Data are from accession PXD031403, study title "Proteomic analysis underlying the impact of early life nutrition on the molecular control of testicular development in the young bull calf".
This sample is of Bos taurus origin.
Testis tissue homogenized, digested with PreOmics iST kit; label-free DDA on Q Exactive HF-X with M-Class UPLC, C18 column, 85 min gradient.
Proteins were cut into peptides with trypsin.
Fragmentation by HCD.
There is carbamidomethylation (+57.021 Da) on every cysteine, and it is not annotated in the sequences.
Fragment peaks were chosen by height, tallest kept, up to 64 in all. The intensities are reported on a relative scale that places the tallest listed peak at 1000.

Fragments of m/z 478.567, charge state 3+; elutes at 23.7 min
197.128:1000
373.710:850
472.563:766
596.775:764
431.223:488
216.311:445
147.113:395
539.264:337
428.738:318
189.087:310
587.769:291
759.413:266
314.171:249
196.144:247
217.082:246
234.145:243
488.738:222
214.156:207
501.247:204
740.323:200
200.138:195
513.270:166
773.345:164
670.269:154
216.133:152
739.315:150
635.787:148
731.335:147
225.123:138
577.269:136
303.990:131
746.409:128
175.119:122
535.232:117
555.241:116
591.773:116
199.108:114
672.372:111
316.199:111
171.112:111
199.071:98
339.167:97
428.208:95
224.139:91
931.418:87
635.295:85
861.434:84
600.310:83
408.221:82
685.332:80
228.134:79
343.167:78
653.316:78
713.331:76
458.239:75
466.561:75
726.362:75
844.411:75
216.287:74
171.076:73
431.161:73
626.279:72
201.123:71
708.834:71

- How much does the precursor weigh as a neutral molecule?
  Computed: 1432.679 Da. Method: (m/z − 1.00728) × 3.

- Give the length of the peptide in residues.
  12 amino acid residues.

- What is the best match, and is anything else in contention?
  QIDTDN[+0.9840]DRQLSK
Chance of being right: 99%
Lower-ranked matches: none in contention

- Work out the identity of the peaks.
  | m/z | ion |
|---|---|
| 147.113 | y1 |
| 189.087 | int DT-CO |
| 199.071 | int DT-H2O |
| 201.123 | int LS |
| 214.156 | a2 |
| 216.133 | y2-H2O |
| 217.082 | int DT |
| 224.139 | b2-H2O |
| 225.123 | b2-NH3 |
| 234.145 | y2 |
| 316.199 | y5 2+ |
| 339.167 | b3-H2O |
| 373.710 | y6 2+ |
| 431.223 | y7 2+ |
| 472.563 | precursor-H2O 3+ |
| 488.738 | y8 2+ |
| 535.232 | b9-H2O 2+ |
| 539.264 | y9 2+ |
| 555.241 | b5-H2O |
| 587.769 | y10-H2O 2+ |
| 591.773 | b10-H2O 2+ |
| 596.775 | y10 2+ |
| 653.316 | y11 2+ |
| 670.269 | b6-H2O |
| 746.409 | y6 |
| 844.411 | y7-NH3 |
| 861.434 | y7 |

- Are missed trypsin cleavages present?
  1, after R8.